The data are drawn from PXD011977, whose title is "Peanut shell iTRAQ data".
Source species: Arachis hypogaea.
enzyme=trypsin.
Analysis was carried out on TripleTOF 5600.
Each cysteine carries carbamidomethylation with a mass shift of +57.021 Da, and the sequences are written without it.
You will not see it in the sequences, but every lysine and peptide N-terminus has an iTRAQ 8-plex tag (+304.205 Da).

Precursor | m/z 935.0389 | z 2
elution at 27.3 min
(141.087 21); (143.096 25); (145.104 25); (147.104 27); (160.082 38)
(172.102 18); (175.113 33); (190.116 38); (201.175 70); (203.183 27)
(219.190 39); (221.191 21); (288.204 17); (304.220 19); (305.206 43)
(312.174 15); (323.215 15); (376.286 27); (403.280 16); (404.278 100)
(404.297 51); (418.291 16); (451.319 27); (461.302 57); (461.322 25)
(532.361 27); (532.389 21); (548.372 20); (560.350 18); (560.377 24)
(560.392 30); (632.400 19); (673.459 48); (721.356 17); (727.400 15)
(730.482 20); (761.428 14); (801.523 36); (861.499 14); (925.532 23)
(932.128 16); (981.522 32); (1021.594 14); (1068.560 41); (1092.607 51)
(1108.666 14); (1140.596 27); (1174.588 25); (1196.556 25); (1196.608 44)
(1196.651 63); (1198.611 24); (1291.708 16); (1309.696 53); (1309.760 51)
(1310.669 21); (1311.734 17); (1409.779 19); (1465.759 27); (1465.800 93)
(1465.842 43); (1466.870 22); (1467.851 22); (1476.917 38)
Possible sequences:
#1 VGVLGASGYTGSEVLR - secure, 99%
Modified residues: only the fixed ones; Elemental formula: C75[13C]7H137N22[15N]O26; Precursor mass error: +17.2 ppm; Order not fixed by the main ion series: G8-Y9, T10-V14, L15-R16
What each peak is: 288.204 [y2], 761.428 [y7], 981.522 [y9], 1068.560 [y10], 1196.608 [y12], 1309.696 [y13], 1465.759 [y15], 404.278 [b1], 461.302 [b2], 560.377 [b3], 673.459 [b4], 730.482 [b5], 801.523 [b6], 376.286 [a1], 532.389 [a3]